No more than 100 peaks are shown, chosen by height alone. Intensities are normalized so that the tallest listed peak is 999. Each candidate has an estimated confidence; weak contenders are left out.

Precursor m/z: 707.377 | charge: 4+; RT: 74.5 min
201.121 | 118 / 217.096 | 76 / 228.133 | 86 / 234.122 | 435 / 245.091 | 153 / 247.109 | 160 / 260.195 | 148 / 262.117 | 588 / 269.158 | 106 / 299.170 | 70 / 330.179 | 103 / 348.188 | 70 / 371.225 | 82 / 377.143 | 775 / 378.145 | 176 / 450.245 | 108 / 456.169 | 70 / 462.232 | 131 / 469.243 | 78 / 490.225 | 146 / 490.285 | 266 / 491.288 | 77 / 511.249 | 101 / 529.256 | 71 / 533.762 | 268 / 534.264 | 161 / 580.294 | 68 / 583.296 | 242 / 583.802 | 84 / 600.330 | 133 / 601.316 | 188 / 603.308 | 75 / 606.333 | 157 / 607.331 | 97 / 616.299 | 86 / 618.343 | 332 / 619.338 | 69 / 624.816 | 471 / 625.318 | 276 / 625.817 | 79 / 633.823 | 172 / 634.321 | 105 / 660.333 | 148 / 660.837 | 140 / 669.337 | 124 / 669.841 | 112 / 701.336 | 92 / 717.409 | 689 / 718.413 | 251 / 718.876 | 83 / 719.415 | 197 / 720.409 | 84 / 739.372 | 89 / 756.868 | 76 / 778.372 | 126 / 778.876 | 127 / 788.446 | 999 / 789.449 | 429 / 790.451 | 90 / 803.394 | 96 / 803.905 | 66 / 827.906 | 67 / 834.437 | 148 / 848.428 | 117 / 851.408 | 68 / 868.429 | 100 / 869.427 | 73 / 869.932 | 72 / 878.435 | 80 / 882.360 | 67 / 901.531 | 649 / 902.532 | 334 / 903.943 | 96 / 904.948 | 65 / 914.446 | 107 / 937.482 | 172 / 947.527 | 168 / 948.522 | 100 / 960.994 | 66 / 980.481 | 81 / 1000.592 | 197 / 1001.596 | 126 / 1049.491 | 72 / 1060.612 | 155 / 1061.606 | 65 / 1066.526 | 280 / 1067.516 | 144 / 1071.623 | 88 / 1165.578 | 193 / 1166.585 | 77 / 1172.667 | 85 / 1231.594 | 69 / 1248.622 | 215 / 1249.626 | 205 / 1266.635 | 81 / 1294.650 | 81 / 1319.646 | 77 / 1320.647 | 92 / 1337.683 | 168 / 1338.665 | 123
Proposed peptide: NFDIPK(+43.01)SVRPNDEVTAVLAVQTELK
Match confidence: 85%
Modifications: carbamylation on K6 | Elemental formula: C124H204N34O41 | Bonds covered: 13 of 24 | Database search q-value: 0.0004 | Taxon: Homo sapiens | Measured neutral mass: 2825.479 Da
Fragment matches:
- y7+, 788.446
- b3+, 377.143
- y6+, 717.409
- y8+, 901.531
- b2+, 262.117
- a2+, 234.122
- y7+ isotope, 789.449
- y8+ isotope, 902.532
- y5+, 618.343
- y4+, 490.285
- y6+ isotope, 718.413
- y6+ 2nd isotope, 719.415
- y9+, 1000.592
- y5-NH3+, 601.316
- b3+ isotope, 378.145
- b2-NH3+, 245.091
- y2+, 260.195
- b4+, 490.225
- y5-H2O+, 600.330
- a4+, 462.232
- b13++ isotope, 778.876
- b13++, 778.372
- y9+ isotope, 1001.596
- internal-VT, 201.121
- internal-PK(+43.01), 269.158
- y7+ 2nd isotope, 790.451
- y10+, 1071.623
- internal-VQ, 228.133
- y11+, 1172.667
- y3-H2O+, 371.225
- b11-NH3+, 1294.650
- b15++, 878.435
- y4+ isotope, 491.288
- internal-AVQ, 299.170
- internal-PNDE, 456.169
- b14++, 827.906

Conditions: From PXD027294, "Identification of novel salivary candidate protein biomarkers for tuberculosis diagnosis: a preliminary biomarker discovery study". The sample was prepared from Homo sapiens. Recorded for this sample: material: saliva. Protease for the digest: trypsin. Which instrument and fragmentation? Q Exactive and HCD.